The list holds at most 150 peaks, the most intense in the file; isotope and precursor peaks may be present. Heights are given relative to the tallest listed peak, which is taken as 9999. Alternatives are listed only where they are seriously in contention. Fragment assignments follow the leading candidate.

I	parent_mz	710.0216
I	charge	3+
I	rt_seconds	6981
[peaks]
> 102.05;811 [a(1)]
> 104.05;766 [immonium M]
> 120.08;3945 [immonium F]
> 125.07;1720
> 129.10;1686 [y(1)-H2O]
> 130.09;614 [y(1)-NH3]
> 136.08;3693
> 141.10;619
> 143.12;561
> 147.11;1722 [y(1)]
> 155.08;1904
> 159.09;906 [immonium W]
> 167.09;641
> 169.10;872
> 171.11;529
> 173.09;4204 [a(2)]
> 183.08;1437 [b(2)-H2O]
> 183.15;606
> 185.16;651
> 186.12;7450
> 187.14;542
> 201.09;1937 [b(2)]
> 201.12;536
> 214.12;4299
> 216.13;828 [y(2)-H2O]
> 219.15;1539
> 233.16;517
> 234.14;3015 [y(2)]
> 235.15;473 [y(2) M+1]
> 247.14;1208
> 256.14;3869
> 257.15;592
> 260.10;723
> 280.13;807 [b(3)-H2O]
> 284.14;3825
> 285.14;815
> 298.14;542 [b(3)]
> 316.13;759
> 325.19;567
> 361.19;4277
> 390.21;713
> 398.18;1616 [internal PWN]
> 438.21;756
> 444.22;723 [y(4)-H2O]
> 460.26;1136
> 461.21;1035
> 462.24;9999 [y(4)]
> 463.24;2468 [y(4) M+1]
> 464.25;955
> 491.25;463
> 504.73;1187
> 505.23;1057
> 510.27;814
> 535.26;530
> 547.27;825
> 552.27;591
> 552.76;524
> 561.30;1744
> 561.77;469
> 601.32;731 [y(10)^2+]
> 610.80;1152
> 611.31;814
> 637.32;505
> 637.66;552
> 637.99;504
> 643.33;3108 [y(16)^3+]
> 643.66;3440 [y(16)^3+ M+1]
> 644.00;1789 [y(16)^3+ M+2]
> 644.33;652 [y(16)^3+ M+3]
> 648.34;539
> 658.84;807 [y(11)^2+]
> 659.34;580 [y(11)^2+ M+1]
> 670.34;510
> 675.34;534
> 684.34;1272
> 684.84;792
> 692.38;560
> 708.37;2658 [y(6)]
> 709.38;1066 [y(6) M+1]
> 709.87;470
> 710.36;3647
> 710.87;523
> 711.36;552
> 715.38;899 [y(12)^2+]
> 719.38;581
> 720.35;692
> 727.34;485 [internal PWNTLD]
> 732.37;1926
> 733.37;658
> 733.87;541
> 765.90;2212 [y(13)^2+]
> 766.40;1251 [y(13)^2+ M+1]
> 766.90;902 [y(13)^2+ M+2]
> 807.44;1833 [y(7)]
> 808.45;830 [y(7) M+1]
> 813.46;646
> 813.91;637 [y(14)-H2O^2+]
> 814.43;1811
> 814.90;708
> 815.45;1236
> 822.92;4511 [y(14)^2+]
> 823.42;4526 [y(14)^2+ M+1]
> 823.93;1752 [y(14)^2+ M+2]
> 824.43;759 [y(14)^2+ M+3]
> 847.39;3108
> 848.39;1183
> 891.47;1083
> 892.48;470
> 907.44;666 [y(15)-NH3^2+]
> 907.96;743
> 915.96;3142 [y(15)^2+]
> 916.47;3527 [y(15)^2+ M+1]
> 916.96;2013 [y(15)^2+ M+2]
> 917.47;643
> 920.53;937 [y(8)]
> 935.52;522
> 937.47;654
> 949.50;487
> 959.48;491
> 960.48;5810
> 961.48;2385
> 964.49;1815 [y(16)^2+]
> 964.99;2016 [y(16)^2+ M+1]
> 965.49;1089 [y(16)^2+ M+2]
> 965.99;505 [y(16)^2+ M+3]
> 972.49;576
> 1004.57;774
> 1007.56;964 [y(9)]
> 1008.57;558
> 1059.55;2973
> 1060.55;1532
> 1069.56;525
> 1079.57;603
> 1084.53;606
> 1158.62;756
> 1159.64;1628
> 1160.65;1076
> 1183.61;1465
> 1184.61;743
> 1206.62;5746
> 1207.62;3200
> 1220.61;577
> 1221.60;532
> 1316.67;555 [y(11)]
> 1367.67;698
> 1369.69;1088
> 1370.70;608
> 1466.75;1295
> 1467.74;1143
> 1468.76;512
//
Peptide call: EAPWNTLDH[Carbamidomethyl]SLVFVPMSK
Estimated confidence: 90%
Lower-ranked matches: none close
Molecular formula: C97H146N24O28S
Theoretical neutral mass: 2127.0459 Da
Intensity explained: 42%
Backbone bonds with an ion: 14 of 17
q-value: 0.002
Order not fixed by the main ion series: E1-A2, F13-V14, P15-M16

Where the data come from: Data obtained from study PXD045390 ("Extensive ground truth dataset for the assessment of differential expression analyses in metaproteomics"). Digested with trypsin. Acquisition details: instrument Orbitrap Exploris 480, fragmentation HCD.